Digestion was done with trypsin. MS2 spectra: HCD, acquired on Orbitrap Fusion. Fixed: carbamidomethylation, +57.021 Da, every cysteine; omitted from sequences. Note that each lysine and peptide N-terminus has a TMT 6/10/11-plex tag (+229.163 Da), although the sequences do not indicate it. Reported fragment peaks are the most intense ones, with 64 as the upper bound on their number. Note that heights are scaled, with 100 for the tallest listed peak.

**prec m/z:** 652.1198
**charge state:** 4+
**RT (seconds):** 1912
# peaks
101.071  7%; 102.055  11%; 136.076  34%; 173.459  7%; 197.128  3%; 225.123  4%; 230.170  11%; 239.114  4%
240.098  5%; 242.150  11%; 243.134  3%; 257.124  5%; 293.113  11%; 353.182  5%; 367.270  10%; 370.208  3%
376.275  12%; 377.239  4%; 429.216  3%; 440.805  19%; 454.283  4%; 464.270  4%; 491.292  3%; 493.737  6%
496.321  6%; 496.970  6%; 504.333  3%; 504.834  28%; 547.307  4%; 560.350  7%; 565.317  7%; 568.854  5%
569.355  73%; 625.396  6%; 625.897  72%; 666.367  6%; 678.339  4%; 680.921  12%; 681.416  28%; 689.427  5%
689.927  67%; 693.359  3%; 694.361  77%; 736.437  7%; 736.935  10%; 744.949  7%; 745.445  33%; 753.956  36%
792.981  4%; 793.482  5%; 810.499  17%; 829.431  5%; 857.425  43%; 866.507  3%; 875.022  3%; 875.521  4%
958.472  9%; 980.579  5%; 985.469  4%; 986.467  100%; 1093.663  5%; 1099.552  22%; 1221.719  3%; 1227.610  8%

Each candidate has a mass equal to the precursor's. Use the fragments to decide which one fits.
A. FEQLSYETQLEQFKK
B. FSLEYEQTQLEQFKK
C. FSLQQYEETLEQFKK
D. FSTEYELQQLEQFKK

Candidate D: FSTEYELQQLEQFKK.

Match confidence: 99%
Peak assignments: {"101.071": "imm. Q", "102.055": "imm. E", "136.076": "imm. Y", "225.123": "int EL-H2O", "230.170": "tag ion", "242.150": "int LQ", "243.134": "int EL", "257.124": "int QQ", "293.113": "int EY", "367.270": "y2²⁺", "370.208": "int LQQ", "376.275": "y1", "377.239": "b1", "440.805": "y3²⁺", "464.270": "b2", "496.321": "y4-NH3²⁺", "504.834": "y4²⁺", "547.307": "b3-H2O", "560.350": "y5-H2O²⁺", "565.317": "b3", "569.355": "y5²⁺", "625.897": "y6²⁺", "666.367": "a4", "680.921": "y7-H2O²⁺", "681.416": "y7-NH3²⁺", "689.927": "y7²⁺", "694.361": "b4", "744.949": "y8-H2O²⁺", "745.445": "y8-NH3²⁺", "753.956": "y8²⁺", "810.499": "y9²⁺", "829.431": "a5", "857.425": "b5", "866.507": "y10-NH3²⁺", "875.022": "y10²⁺", "875.521": "y10²⁺ M+1", "958.472": "a6", "986.467": "b6", "1099.552": "b7", "1227.610": "b8"}